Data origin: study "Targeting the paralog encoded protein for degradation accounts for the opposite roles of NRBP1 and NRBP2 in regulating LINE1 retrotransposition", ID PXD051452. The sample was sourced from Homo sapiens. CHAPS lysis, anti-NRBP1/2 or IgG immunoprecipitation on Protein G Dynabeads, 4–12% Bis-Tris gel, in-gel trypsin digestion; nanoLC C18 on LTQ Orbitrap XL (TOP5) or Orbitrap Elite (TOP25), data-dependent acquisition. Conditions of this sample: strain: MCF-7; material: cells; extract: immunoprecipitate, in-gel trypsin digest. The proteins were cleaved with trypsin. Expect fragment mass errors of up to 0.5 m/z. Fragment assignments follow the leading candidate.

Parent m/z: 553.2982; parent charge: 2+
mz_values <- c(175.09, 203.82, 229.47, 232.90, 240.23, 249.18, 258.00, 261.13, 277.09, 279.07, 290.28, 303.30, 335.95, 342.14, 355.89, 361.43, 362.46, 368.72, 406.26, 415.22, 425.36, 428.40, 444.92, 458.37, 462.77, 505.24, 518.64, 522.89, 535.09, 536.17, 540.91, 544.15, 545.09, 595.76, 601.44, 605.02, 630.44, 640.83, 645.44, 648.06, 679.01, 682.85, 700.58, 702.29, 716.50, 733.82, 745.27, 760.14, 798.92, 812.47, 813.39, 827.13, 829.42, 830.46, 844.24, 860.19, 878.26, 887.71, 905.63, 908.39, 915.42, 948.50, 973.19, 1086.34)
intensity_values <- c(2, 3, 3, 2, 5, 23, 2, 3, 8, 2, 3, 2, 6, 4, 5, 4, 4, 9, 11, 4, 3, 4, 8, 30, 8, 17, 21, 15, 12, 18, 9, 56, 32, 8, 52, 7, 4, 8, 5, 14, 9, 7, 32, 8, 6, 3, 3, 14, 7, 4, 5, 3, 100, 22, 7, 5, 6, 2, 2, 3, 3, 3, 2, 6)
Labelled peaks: y1 (175.09); a2 (249.18); b2 (277.09); y3 (361.43); b3 (406.26); y7++ (415.22); y4 (458.37); b4 (505.24); precursor-H2O++ (544.15); y5 (601.44); b5-H2O (630.44); y6 (700.58); b6 (745.27); y7-NH3 (812.47); y7 (829.42); y7 13C (830.46)
Peptide: YLEVE[+14.0157]PVSR 90%
Formula: C50H80N12O16; Calculated monoisotopic mass: 1104.5815 Da; Precursor error: +0.3 ppm; Matched intensity: 53%; From protein: Ergosterol biosynthetic protein 28 homolog (ERG28, Q9UKR5); Location: 127-135; Observed mass: 1104.582 Da